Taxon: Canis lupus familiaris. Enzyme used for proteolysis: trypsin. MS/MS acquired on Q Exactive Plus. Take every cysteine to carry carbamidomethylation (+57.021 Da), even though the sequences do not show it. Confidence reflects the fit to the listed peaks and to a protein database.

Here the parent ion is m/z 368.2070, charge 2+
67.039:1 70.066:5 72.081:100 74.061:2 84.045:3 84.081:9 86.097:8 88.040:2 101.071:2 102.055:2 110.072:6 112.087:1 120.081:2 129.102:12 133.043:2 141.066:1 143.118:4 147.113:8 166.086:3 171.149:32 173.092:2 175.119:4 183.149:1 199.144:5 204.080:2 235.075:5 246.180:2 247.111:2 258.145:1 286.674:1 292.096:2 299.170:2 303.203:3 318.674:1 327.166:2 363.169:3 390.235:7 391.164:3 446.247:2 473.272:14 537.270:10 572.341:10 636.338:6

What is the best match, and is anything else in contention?
1) VVM[Oxidation]SGVK (confident, 99%)

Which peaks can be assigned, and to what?
72.081 -> imm(V), 84.081 -> imm(K-NH3), 129.102 -> y1-H2O, 147.113 -> y1, 171.149 -> a2, 199.144 -> b2, 235.075 -> M[Oxidation]S internal, 246.180 -> y2, 247.111 -> VM[Oxidation] internal, 286.674 -> y6-CH4SO^2+, 292.096 -> M[Oxidation]SG internal, 303.203 -> y3, 318.674 -> y6^2+, 390.235 -> y4, 391.164 -> VM[Oxidation]SG internal, 473.272 -> y5-CH4SO, 537.270 -> y5, 572.341 -> y6-CH4SO, 636.338 -> y6

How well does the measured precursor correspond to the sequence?
Theoretical m/z 368.2071; mass error -0.3 ppm.

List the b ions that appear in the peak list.
b2.